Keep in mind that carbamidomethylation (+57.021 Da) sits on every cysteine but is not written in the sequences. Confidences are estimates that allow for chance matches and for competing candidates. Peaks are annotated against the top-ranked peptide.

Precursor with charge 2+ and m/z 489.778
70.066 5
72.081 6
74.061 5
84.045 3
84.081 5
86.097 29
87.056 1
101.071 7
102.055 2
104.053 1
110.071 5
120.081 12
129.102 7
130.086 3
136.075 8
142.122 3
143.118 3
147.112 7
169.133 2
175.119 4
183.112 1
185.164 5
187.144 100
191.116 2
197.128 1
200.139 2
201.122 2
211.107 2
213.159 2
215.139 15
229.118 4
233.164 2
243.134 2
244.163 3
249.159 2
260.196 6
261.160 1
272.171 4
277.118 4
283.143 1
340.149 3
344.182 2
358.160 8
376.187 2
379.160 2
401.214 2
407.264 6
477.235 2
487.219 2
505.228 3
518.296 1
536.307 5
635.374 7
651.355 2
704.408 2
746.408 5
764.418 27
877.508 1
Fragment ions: 187.144 is a2 | 86.097 is immonium L/I | 764.418 is y6 | 215.139 is b2 | 120.081 is immonium F | 358.160 is EVE internal | 147.112 is y1 | 129.102 is y1-H2O | 635.374 is y5 | 407.264 is y3 | 260.196 is y2 | 72.081 is immonium V | 74.061 is a1 | 746.408 is y6-H2O | 536.307 is y4 | 84.081 is immonium K-NH3 | 229.118 is EV internal | 277.118 is EF internal | 84.045 is immonium E-H2O | 505.228 is EVEF internal | 130.086 is y1-NH3 | 340.149 is EVE-H2O internal | 201.122 is EV-CO internal | 102.055 is immonium E | 376.187 is VEF internal | 211.107 is EV-H2O internal | 233.164 is FL-CO internal | 243.134 is IE internal | 344.182 is b3 | 197.128 is b2-H2O | 261.160 is FL internal | 877.508 is y7 | 518.296 is y4-H2O
Interpretation: TIEVEFLK (99%)
Molecular formula: C46H75N9O14
Calculated mass: 977.5433 Da
Cleavages seen: 7 of 7
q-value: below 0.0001
Organism: Nasonia vitripennis
Precursor neutral mass: 977.541 Da
Stretches of unproven order: none

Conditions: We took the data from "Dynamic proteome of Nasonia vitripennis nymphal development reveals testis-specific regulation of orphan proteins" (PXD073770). The sample was prepared from Nasonia vitripennis. The peptides come from proteins digested with trypsin. The experiment used Q Exactive HF as its mass spectrometer.